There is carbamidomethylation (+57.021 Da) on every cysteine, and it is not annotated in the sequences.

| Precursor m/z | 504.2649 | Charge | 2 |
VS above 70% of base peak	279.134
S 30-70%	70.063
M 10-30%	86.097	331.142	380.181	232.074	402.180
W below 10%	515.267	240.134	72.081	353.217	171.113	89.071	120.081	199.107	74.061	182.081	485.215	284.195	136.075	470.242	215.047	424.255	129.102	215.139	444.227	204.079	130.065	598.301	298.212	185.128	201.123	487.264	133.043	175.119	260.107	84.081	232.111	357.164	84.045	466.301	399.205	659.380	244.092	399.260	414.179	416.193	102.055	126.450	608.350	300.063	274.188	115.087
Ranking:
1. ACVALLTPY - secure, 99%
Mods: only the fixed ones
Formula: C46H74N10O13S
Mass error: -0.5 ppm
Intensity explained: 80%
Protein: FACT complex subunit (SMACR_03231, A0A8S8ZZT4)
Protein positions: 7-15
Precursor neutral mass: 1006.515 Da
Cleavage: one end was not made by the enzyme
Order not fixed by the main ion series: A1-C2
What each peak is:
182.081,y1
279.134,y2
380.181,y3
232.074,b2
331.142,b3
402.180,b4
515.267,b5
659.380,y6-18
204.079,a2
171.113,int. VA
185.128,int. AL
199.107,int. TP
215.139,int. LT
232.111,int. CV-28
260.107,int. CV
284.195,int. VAL
298.212,int. ALL
399.260,int. ALLT
444.227,int. CVAL
70.063,Imm-P
72.081,Imm-V
74.061,Imm-T
86.097,Imm-L/I
133.043,Imm-C(cam)
136.075,Imm-Y

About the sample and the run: Taxon: Sordaria macrospora. Sample conditions: strain: R19027 (wild type); genotype: wild type; genome: PRJNA391581; material: mycelium; time: 7 days; medium: BMM liquid medium; method: trypsin digestion, pH 8. Proteins were cut into peptides with trypsin.